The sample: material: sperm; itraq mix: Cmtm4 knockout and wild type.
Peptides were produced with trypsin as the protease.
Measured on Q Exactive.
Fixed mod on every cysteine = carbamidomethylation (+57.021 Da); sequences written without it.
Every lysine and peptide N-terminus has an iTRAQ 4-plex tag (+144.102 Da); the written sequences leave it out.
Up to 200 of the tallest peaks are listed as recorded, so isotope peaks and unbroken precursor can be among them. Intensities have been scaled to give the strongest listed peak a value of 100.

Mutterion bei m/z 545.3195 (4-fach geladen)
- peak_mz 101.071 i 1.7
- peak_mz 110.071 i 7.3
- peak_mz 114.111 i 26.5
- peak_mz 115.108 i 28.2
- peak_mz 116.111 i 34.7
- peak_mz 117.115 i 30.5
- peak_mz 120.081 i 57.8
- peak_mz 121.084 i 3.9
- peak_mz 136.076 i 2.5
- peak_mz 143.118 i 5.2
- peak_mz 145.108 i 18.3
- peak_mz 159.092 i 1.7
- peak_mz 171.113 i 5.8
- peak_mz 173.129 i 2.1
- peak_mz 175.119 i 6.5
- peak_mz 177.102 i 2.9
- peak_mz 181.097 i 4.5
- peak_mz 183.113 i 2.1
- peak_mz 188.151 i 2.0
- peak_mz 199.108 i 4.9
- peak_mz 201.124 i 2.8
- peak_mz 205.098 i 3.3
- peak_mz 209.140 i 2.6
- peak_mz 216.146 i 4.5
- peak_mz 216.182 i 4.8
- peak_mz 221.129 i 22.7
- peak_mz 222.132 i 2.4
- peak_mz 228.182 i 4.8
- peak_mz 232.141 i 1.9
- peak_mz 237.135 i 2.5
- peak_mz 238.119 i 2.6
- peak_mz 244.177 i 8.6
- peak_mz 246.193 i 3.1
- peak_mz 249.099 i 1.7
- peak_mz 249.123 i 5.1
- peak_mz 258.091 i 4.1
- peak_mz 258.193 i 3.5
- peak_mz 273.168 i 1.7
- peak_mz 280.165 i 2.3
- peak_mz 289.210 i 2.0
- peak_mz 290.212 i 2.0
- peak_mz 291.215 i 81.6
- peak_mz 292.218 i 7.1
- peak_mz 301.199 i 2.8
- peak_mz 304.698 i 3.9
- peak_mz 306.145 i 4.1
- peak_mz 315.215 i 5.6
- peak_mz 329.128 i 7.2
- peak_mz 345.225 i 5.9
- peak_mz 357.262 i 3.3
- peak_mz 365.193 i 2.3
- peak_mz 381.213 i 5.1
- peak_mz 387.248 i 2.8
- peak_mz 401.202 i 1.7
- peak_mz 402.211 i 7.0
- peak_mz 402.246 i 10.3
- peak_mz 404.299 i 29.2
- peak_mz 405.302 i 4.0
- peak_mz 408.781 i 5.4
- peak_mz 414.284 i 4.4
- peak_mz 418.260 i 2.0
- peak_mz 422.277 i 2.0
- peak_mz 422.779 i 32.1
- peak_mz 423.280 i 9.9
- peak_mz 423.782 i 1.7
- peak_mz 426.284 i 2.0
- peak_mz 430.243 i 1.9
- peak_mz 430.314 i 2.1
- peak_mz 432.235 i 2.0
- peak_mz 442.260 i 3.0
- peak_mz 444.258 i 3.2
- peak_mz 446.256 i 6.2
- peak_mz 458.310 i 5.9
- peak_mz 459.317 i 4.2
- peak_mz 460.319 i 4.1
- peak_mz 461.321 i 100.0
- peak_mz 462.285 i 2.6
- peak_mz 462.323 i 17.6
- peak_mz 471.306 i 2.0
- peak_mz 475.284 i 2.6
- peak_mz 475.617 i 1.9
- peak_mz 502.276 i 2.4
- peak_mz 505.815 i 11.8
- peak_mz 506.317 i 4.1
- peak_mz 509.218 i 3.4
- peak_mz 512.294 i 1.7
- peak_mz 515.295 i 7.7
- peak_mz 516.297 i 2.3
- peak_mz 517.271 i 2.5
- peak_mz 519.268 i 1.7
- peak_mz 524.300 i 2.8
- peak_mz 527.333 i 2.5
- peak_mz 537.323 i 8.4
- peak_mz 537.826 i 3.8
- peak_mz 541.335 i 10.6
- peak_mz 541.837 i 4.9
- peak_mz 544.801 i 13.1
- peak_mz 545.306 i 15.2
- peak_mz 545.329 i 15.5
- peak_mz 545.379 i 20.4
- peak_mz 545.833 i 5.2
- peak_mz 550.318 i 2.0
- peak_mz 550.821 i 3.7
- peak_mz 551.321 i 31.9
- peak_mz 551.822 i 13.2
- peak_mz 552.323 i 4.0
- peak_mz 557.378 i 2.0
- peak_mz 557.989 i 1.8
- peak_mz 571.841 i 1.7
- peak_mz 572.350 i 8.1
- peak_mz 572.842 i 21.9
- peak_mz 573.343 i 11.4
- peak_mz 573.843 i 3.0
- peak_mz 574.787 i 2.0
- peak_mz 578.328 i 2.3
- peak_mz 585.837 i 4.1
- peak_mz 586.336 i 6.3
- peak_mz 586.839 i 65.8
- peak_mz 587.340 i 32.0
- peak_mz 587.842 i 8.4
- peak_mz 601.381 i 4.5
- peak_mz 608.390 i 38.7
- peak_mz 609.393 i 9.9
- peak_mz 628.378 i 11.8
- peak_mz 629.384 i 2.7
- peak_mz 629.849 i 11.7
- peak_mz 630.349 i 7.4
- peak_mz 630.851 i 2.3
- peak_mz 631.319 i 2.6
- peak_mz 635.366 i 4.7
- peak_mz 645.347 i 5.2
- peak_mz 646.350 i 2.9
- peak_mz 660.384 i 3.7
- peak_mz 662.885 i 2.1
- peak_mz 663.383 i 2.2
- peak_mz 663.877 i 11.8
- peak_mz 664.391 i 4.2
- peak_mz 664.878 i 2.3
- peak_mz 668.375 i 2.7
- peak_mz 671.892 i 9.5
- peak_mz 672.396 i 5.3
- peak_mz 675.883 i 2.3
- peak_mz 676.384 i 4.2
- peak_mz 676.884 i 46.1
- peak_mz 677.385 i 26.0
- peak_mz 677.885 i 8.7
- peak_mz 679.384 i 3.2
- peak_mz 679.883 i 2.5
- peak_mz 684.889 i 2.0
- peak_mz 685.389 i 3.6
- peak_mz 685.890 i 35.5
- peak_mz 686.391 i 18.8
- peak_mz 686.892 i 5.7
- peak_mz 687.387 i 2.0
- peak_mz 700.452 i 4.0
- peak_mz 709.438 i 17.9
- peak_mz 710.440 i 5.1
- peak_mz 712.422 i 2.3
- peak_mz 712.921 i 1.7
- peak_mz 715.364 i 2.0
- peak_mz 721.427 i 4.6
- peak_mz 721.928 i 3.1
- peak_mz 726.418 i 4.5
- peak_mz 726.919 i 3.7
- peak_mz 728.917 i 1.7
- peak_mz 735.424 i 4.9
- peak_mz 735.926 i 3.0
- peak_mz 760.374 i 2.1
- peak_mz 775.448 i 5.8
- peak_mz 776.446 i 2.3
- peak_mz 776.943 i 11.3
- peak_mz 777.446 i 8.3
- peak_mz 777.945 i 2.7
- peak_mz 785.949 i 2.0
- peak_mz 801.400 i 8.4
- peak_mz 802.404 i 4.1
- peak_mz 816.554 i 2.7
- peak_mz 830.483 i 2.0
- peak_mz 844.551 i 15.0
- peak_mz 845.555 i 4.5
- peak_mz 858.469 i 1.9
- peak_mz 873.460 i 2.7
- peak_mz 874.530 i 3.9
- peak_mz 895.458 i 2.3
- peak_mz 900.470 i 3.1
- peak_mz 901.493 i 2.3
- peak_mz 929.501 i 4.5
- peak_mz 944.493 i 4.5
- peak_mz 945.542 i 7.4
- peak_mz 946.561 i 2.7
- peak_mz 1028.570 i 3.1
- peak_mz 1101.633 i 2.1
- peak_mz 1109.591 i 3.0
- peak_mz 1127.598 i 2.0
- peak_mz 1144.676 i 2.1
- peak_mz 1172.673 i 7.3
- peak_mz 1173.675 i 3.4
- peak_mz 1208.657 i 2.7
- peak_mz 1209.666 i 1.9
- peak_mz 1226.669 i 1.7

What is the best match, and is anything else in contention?
VTLNKPCAPTVTFGIK - 0.99

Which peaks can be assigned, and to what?
114.111: reporter | 115.108: reporter | 116.111: reporter | 117.115: reporter | 120.081: F immonium | 121.084: F immonium isotope | 143.118: internal-GI-CO | 145.108: intact tag | 171.113: internal-GI | 173.129: internal-TV-CO | 177.102: internal-FG-CO | 181.097: internal-PT-H2O | 183.113: internal-TV-H2O | 199.108: internal-PT | 201.124: internal-TV | 205.098: internal-FG | 216.182: a1 | 221.129: internal-TF-CO | 222.132: internal-TF-CO isotope | 244.177: b1 | 249.123: internal-TF | 258.091: internal-PC | 291.215: y1 | 292.218: y1 isotope | 304.698: y4++ | 306.145: internal-TFG | 329.128: internal-PCA | 345.225: b2 | 387.248: internal-NK | 404.299: y2 | 405.302: y2 isotope | 422.779: b5++ | 423.280: b5++ isotope | 423.782: b5++ 2nd isotope | 430.314: a3 | 458.310: b3 | 461.321: y3 | 462.323: y3 isotope | 471.306: b6++ | 551.321: b7++ | 551.822: b7++ isotope | 552.323: b7++ 2nd isotope | 572.350: b4 | 578.328: b8-NH3++ | 586.839: b8++ | 587.340: b8++ isotope | 587.842: b8++ 2nd isotope | 601.381: internal-TLNK | 608.390: y4 | 609.393: y4 isotope | 635.366: b9++ | 676.884: b10-H2O++ | 677.385: b10-H2O++ isotope | 677.885: b10-H2O++ 2nd isotope | 685.890: b10++ | 686.391: b10++ isotope | 686.892: b10++ 2nd isotope | 709.438: y5 | 710.440: y5 isotope | 726.418: b11-H2O++ | 726.919: b11-H2O++ isotope | 735.424: b11++ | 735.926: b11++ isotope | 776.943: b12-H2O++ | 777.446: b12-H2O++ isotope | 777.945: b12-H2O++ 2nd isotope | 785.949: b12++ | 816.554: a5 | 844.551: b5 | 845.555: b5 isotope | 1101.633: b7 | 1144.676: a8 | 1172.673: b8 | 1173.675: b8 isotope

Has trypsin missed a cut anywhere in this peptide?
Count: 0.

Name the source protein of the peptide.
Ciliary microtubule associated protein 1A (Cimap1a, Q920N1), residues 226 to 241.

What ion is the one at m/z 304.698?
m/z 304.698 is assigned as y4++, that is, the last 4 residues (FGIK), charge 2+.

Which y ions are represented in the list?
y1, y2, y3, y4 and y5.